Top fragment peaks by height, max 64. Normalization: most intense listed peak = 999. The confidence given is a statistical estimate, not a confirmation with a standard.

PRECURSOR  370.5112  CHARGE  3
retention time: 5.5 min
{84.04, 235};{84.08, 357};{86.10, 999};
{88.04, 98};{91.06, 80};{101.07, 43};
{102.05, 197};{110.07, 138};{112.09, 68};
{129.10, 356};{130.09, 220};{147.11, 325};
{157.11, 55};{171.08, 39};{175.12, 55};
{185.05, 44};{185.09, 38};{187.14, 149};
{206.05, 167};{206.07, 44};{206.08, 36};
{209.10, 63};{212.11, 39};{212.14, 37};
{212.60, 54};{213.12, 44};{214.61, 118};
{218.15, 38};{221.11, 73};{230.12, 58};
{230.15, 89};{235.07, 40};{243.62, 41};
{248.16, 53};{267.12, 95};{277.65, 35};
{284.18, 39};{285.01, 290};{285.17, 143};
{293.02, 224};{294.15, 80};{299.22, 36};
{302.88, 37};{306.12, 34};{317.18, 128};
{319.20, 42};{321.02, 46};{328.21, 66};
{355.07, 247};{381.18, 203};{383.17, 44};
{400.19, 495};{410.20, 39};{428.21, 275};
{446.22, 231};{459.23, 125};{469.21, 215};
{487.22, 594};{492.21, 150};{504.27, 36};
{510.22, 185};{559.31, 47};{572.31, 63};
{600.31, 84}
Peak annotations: {"147.11": "y1 +K", "294.15": "y2 +M(+15.99)", "381.18": "y3 +S", "510.22": "y4 +E", "285.17": "b2 +RQ", "400.19": "b3 +D", "487.22": "b4 +S", "600.31": "b5 +L", "129.10": "y1-H2O", "130.09": "y1-NH3", "230.15": "y2-CH4SO", "317.18": "y3-CH4SO", "446.22": "y4-CH4SO", "492.21": "y4-H2O", "559.31": "y5-CH4SO", "383.17": "b3-NH3", "469.21": "b4-H2O", "459.23": "a4", "572.31": "a5", "235.07": "internal SM(+15.99)", "84.04": "imm. E-H2O", "84.08": "imm. K-NH3", "86.10": "imm. L/I", "88.04": "imm. D", "101.07": "imm. Q", "102.05": "imm. E", "112.09": "imm. R-NH3"}
Candidates:
1. RQDSLESM(+15.99)K: 99%
Mods: oxidation on M8 | Elemental formula: C43H76N14O18S | Error: -5.8 ppm | Explained intensity: 66% | Bond coverage: 7 of 8 | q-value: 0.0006 | Protein match: Desmoplakin (Dsp, E9Q557) | Taxon: Mus musculus

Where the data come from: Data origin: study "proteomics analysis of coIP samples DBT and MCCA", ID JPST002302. The sample was prepared from Mus musculus. Sample conditions: genotype: wild type; treatment: anti-MCCA antibody pull-down. The sample was digested using trypsin. Setup: Q Exactive, HCD.